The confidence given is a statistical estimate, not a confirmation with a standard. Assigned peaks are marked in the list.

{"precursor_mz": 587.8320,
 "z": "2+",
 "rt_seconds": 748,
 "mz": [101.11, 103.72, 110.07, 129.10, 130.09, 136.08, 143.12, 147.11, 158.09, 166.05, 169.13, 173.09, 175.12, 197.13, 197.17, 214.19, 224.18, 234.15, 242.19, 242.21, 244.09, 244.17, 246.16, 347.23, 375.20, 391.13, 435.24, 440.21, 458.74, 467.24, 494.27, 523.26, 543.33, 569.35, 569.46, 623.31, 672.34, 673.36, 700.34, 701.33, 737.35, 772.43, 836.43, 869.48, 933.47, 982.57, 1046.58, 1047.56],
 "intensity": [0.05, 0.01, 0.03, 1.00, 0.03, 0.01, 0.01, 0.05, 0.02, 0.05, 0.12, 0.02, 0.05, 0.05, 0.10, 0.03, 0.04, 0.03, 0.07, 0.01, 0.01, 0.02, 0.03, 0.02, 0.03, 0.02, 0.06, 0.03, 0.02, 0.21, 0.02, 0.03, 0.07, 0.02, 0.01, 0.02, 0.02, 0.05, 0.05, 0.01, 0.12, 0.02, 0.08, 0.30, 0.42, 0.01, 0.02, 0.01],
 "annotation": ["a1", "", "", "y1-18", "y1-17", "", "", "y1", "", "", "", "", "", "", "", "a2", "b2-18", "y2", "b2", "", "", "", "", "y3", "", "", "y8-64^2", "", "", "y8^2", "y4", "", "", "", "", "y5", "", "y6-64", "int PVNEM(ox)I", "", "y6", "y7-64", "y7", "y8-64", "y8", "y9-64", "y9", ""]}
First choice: KIPVNEM(ox)ISK
Estimated probability: 99%
PTMs: oxidation on M7
Chemical formula: C51H91N13O16S
Calculated mass: 1173.6427 Da
Explained intensity: 77%
From protein: Mitochondrial-processing peptidase subunit alpha (MAS2, P11914)
Location: 402-411
Order not shown by the fragments: none

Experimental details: The sample was sourced from Saccharomyces cerevisiae. Sample details: material: mitochondria; genotype: fmp40 deletion; method: Orbitrap Exploris 480, DDA positive mode. Digestion enzyme: trypsin. Fragmentation was carried out by HCD.